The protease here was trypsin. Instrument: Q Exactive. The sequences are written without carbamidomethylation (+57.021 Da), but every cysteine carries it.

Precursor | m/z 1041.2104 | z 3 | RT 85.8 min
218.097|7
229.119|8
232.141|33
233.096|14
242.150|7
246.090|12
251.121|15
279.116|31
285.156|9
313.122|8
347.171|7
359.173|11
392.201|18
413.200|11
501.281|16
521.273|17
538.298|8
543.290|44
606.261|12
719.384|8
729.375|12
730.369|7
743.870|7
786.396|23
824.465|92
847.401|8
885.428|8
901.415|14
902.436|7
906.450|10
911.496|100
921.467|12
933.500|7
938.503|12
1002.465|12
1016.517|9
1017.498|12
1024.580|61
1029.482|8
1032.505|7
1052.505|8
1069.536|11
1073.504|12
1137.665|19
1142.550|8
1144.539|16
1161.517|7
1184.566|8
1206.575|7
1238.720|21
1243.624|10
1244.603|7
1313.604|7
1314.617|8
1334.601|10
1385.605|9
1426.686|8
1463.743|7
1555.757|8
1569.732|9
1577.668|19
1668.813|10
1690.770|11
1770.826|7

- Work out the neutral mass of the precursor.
  Using (m/z − 1.00728) × 3, the mass is 3120.609 Da.

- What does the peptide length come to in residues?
  Length: 30 residues.

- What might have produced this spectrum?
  {"GNIGPVTDALMDELQTDITLISPALPVN[+0.9840]GR": "98%"}

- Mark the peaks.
  229.119 is internal DI, 232.141 is y2, 242.150 is internal LQ, 285.156 is b3, 347.171 is y3, 413.200 is internal PVTD, 521.273 is b6-NH3, 538.298 is b6, 543.290 is y5, 824.465 is y8, 911.496 is y9, 921.467 is b10-NH3, 938.503 is b10, 1024.580 is y10, 1052.505 is b11-NH3, 1069.536 is b11, 1137.665 is y11, 1184.566 is b12, 1238.720 is y12, 1313.604 is b13, 1314.617 is b13 M+1, 1426.686 is b14, 1770.826 is b17

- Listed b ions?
  b3, b6, b10, b11, b12, b13, b14 and b17.

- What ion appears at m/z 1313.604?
  Assignment for m/z 1313.604: b13, i.e. the first 13 residues (GNIGPVTDALMDE), charge 1+.